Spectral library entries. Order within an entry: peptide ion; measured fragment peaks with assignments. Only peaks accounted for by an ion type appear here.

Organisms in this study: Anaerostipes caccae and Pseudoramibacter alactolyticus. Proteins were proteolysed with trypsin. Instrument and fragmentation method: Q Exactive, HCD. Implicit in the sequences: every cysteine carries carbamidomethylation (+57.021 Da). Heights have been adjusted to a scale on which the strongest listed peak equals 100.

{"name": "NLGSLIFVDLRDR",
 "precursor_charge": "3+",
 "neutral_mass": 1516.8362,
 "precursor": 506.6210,
 "peakList": [[120.081, 13, "imm F"], [175.119, 26, "y(1)"], [200.139, 83, "a(2)"], [211.107, 8, "b(2)-NH3"], [228.135, 9, "b(2)"], [240.134, 11, "internal LGS-H2O"], [258.144, 12, "internal LGS"], [268.131, 8, "b(3)-NH3"], [280.170, 36, "y(4)(2+)"], [460.751, 22, "y(7)(2+)"], [517.297, 26, "y(8)(2+)"], [542.304, 8, "y(4)-NH3"], [559.328, 9, "y(4)"], [573.832, 16, "y(9)(2+)"], [617.350, 23, "y(10)(2+)"], [637.358, 13, "y(11)-NH3(2+)"], [645.863, 100, "y(11)(2+)"], [903.463, 15, "y(7)-NH3"]]}
Certainty: 99%